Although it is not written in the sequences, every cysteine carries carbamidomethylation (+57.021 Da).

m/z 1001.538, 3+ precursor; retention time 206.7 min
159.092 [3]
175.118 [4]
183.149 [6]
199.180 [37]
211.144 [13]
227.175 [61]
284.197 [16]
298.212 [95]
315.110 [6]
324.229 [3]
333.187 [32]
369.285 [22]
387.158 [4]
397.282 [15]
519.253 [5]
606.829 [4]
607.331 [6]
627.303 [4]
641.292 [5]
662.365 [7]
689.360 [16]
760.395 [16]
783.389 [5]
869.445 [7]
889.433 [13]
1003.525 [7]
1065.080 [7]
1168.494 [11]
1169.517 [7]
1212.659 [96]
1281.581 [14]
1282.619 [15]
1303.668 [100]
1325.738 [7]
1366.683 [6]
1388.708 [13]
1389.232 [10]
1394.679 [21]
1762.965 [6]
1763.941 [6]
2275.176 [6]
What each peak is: no ion series assigned
Best hit: no reliable match
Observed mass: 3001.592 Da

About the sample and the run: The specimen is from Pseudomonas aeruginosa PAO1. Recorded for this sample: material: cells; medium: M9 minimal medium; time: 16 h (mid-log phase). Protease for the digest: trypsin. Tandem mass spectra were obtained on Q Exactive.